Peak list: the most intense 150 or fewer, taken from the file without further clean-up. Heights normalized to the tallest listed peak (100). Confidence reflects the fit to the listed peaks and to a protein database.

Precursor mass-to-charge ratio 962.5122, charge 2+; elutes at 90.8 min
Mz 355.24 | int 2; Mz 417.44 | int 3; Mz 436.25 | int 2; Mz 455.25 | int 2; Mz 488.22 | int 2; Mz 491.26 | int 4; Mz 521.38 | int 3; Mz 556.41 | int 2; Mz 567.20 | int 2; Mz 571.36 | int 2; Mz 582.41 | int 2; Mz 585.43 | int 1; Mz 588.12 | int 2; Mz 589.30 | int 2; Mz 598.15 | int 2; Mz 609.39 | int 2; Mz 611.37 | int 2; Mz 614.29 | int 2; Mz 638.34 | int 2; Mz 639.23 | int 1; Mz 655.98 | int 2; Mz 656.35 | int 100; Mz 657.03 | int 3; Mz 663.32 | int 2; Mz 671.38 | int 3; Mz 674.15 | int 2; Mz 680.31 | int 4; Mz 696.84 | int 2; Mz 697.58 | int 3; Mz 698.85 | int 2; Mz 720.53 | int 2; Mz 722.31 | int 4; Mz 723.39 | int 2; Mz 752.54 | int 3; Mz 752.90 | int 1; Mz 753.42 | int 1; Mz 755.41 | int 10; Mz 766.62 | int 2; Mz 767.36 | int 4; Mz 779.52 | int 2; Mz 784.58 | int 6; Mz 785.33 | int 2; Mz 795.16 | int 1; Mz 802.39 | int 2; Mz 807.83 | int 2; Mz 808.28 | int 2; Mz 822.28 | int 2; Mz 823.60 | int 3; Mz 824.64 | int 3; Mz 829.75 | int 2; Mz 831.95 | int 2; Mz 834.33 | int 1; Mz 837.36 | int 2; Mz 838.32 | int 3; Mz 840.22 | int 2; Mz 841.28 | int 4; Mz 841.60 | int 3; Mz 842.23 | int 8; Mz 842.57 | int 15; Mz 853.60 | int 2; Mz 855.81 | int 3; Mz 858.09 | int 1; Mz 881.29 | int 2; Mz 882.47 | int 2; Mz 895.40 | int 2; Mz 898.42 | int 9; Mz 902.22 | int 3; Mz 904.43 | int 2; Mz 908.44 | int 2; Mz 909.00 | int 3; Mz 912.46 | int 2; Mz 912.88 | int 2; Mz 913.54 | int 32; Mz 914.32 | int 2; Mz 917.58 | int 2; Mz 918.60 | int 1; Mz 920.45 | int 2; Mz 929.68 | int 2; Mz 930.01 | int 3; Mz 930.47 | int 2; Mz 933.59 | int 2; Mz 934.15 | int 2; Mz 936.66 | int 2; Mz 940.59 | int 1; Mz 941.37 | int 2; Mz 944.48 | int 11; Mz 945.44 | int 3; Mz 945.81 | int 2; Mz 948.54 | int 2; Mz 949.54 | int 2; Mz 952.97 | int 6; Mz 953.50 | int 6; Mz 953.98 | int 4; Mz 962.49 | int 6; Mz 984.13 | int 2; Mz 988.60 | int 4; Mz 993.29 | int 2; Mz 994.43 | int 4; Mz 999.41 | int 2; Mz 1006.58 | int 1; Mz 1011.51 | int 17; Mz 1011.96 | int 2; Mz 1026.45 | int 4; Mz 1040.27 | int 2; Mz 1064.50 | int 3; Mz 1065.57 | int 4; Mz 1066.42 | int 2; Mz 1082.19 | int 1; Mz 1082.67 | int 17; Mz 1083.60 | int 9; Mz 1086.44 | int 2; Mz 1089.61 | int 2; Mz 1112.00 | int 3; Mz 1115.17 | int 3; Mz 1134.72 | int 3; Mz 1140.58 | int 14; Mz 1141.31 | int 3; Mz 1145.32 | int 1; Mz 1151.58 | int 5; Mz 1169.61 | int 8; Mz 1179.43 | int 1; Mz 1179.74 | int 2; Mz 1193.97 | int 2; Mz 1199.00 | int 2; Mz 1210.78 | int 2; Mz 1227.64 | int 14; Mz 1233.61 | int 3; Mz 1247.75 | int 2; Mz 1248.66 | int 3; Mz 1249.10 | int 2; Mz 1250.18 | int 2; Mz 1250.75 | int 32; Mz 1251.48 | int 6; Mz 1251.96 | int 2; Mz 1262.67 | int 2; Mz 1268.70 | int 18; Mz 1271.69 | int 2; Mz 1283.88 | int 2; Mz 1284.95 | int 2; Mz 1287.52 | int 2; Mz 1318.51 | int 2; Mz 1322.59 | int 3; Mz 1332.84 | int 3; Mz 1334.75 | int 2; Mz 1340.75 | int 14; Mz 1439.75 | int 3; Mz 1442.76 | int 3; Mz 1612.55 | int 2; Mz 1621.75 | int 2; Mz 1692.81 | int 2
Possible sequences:
1. AGINEVLSGGIASVPAANAGR (prob. 0.99)
Modified residues: none | Chemical formula: C81H138N26O28 | Precursor mass error: -3.9 ppm | Share of listed intensity explained: 53% | Bonds covered: 10 of 20 | Precursor neutral mass: 1923.010 Da | Order not shown by the fragments: A1-E5, P15-R21
Peak annotations: 638.34 is y_7-H2O, 656.35 is y_7, 680.31 is b_7-NH3, 755.41 is y_8, 767.36 is b_8-NH3, 842.57 is y_9, 898.42 is b_10, 913.54 is y_10, 953.50 is precursor-H2O(2+), 994.43 is b_11-NH3, 1011.51 is b_11, 1064.50 is b_12-H2O, 1082.67 is b_12, 1083.60 is y_12, 1140.58 is y_13, 1151.58 is b_13-H2O, 1169.61 is b_13, 1227.64 is y_14, 1250.75 is b_14-H2O, 1268.70 is b_14, 1340.75 is y_15, 1439.75 is y_16

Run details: Biological source: Prymnesium parvum. Conditions of this sample: strain: 12B1; material: lyophilized cell pellet; extract: tryptic peptides (urea/SDS lysate). Cleavage enzyme: trypsin. Instrument and fragmentation method: Orbitrap Fusion, CID. MS2 resolution: low (0.5 m/z tolerance).